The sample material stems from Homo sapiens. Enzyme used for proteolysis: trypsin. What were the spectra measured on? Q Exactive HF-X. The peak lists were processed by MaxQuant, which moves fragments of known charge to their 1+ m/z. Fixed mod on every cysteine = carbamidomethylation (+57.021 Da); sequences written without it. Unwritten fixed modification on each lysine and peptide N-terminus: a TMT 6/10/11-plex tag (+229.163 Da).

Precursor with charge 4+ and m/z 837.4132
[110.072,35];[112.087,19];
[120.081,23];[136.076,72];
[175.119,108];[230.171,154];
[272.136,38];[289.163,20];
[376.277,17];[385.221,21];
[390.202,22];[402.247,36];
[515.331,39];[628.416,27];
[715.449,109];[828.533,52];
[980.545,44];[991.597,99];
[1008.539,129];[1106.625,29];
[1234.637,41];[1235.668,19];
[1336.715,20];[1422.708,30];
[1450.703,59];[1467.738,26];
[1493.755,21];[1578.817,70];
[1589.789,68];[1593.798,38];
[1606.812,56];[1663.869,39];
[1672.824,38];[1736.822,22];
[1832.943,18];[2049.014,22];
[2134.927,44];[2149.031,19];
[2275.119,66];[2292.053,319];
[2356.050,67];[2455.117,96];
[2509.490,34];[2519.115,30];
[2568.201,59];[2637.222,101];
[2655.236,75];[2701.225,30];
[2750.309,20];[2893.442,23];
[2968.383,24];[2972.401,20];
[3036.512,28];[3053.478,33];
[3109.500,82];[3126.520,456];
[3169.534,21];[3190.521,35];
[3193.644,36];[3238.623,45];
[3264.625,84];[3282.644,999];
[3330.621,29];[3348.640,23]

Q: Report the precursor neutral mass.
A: 3345.624 Da, obtained as 4 × (m/z − 1.00728).

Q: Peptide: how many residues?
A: Length: 23 residues.

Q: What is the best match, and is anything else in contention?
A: {"CCTKPESERM(+15.99)PCTEDYLSLILNR": 0.99}

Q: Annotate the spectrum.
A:
175.119	y1
289.163	y2
402.247	y3
515.331	y4
628.416	y5
715.449	y6
828.533	y7
991.597	y8
1106.625	y9
1235.668	y10
1336.715	y11
1593.798	y13
390.202	b1
1008.539	b4
1234.637	b6
1450.703	b8
1606.812	b9
2356.050	b15
2519.115	b16
272.136	y2-NH3
385.221	y3-NH3
1832.943	y15-CH4SO
2049.014	y17-CH4SO
2275.119	y19-CH4SO
2893.442	y22-CH4SO
1589.789	b9-NH3
1736.822	b10-NH3
2292.053	b15-CH4SO
2455.117	b16-CH4SO
2568.201	b17-CH4SO
2655.236	b18-CH4SO
2701.225	b18-H2O
980.545	a4
1422.708	a8
1578.817	a9
112.087	Imm-R-NH3
136.076	Imm-Y
230.171	intact tag

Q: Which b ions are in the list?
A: b1, b4, b6, b8, b9, b15 and b16.

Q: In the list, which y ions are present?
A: y1, y2, y3, y4, y5, y6, y7, y8, y9, y10, y11 and y13.